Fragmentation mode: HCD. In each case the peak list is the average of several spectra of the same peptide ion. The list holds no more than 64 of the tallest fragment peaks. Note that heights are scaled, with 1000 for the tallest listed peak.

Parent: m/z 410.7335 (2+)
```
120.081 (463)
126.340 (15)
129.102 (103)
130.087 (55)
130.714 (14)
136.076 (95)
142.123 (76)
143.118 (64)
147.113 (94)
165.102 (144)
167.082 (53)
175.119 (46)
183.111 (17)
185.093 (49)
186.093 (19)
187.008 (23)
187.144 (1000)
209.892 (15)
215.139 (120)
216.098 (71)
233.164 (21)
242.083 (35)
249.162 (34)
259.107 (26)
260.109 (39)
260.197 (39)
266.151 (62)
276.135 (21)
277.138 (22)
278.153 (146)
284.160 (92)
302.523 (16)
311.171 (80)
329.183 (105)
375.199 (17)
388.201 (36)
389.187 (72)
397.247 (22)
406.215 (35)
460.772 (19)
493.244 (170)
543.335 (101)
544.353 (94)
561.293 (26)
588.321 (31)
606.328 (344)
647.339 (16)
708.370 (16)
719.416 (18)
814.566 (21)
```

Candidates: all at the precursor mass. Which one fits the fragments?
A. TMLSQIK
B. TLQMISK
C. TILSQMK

Answer: C

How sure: secure
Fragment annotation: 187.144 (a(2)), 606.328 (y(5)), 493.244 (y(4)), 278.153 (y(2)), 215.139 (b(2)), 329.183 (LSQ internal), 129.102 (y(1)-H2O), 147.113 (y(1)), 311.171 (LSQ-H2O internal), 389.187 (y(3)-NH3), 216.098 (SQ internal), 130.087 (y(1)-NH3), 260.109 (QM internal), 388.201 (y(3)-H2O), 406.215 (y(3)), 588.321 (y(5)-H2O), 397.247 (b(4)-H2O), 719.416 (y(6))